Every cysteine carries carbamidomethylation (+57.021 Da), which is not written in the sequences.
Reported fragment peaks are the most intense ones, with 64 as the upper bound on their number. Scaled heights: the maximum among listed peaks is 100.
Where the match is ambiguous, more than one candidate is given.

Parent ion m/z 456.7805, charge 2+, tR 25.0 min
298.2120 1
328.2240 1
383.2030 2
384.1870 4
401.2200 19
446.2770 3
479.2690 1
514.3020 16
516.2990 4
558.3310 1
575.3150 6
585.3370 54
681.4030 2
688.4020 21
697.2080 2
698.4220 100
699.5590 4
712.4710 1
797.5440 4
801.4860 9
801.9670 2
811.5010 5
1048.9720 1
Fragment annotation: 401.2200 y3 +PER | 514.3020 y4 +I | 585.3370 y5 +A | 698.4220 y6 +L | 811.5010 y7 +L | 328.2240 b3 +TLL | 383.2030 y3-H2O | 384.1870 y3-NH3 | 681.4030 y6-NH3 | 298.2120 LLA internal
Top candidate: TLLAIPER (99%)
PTMs: none
Calculated monoisotopic mass: 911.5440 Da
Share of listed intensity explained: 77%
Cleavages seen: 5 of 7

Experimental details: Sampled organism(s): Phytophthora nicotianae. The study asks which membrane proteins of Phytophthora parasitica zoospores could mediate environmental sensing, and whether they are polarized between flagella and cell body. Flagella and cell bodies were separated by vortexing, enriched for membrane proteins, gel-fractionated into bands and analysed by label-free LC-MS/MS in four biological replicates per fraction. Sample conditions: material: zoospore flagella membrane fraction; time: zoospore stage; medium: V8 liquid medium, then 2% water agar for 7 days, zoospores released in water; extract: membrane-enriched (Mem-PER), SDS-PAGE gel band in-gel tryptic digest. The proteins had been digested by trypsin. The mass spectrometer was timsTOF Pro.